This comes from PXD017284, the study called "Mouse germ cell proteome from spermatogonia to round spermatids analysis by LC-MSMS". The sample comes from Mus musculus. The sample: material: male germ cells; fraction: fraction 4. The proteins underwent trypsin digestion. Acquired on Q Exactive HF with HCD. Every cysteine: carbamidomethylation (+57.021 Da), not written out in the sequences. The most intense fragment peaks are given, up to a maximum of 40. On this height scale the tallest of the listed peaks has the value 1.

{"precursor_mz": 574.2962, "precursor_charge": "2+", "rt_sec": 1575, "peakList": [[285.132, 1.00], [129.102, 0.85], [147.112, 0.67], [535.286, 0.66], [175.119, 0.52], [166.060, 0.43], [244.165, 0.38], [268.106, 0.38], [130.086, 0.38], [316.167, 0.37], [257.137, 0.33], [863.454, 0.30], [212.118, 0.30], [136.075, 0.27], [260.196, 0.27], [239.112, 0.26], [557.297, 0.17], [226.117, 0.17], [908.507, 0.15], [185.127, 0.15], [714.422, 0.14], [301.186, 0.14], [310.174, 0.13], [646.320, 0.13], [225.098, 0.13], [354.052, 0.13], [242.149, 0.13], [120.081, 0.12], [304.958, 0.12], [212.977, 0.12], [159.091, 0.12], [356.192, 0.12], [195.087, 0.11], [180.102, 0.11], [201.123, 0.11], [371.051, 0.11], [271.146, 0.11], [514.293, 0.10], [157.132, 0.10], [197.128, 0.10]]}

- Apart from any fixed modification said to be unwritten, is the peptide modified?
  No reportable modification.

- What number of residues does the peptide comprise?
  Number of residues: 9.

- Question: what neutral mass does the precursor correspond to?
  Multiplying (m/z − 1.00728) by 2 gives a neutral mass of 1146.578 Da.

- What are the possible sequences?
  {"FHSIQPQYK": 0.95}

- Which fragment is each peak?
  y1 +K at 147.112 | y2 +Y at 310.174 | y4 +PQ at 535.286 | y7 +SIQ at 863.454 | b2 +FH at 285.132 | y1-H2O at 129.102 | y1-NH3 at 130.086 | y5-NH3 at 646.320 | a2 at 257.137 | F immonium at 120.081 | Y immonium at 136.075

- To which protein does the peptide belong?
  Double-stranded RNA-binding protein Staufen homolog 2 (Stau2, Q8CJ67), residues 19 to 27.

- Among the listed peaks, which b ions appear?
  b2.

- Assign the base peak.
  For m/z 285.132, the assignment is b2: the first 2 residues (FH), charge 1+.